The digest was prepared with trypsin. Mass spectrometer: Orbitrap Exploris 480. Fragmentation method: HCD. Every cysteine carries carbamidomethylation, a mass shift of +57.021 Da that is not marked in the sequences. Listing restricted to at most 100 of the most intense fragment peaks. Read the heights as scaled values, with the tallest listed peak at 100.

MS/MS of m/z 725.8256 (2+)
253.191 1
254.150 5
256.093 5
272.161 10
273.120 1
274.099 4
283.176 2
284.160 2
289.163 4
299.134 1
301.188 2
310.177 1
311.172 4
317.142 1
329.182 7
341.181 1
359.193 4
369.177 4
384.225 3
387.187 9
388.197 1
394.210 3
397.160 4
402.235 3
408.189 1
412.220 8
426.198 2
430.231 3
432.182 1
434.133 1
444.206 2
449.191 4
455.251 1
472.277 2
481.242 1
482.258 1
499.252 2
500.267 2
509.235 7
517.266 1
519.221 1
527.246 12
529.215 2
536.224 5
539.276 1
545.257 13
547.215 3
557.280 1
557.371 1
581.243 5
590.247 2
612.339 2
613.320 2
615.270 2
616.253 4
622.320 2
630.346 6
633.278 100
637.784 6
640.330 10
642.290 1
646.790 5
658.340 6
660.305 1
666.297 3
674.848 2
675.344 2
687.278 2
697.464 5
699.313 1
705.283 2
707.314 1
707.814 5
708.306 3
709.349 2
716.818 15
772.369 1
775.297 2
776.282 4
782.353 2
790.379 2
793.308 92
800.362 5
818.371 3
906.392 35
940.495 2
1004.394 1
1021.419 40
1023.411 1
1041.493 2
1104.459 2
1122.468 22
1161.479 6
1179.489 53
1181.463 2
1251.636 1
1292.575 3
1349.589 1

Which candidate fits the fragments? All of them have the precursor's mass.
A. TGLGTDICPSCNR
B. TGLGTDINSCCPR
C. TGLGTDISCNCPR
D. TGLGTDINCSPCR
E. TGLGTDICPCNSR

Select A (TGLGTDICPSCNR).

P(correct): 99%
Explained peaks: {"633.28": "y5", "793.31": "y6", "1179.49": "y10", "1021.42": "y8", "906.39": "y7", "1122.47": "y9", "716.82": "precursor-H2O(2+)", "545.26": "b6", "527.25": "b6-H2O", "272.16": "b3", "640.33": "b7-H2O", "387.19": "internal LGTD", "412.22": "b5-H2O", "329.18": "b4", "1161.48": "y10-H2O", "658.34": "b7", "630.35": "a7", "637.78": "y11-H2O(2+)", "254.15": "b3-H2O", "646.79": "y11(2+)", "536.22": "y4", "800.36": "b8-H2O", "581.24": "y10-H2O(2+)", "616.25": "y5-NH3", "449.19": "y3", "776.28": "y6-NH3", "311.17": "b4-H2O", "397.16": "y6(2+)", "289.16": "y2", "430.23": "b5", "666.30": "y12-H2O(2+)", "818.37": "b8", "1292.58": "y11", "402.24": "a5", "590.25": "y10(2+)", "790.38": "a8", "775.30": "y6-H2O", "301.19": "a4", "615.27": "y5-H2O", "1104.46": "y9-H2O", "1004.39": "y8-NH3", "1349.59": "y12"}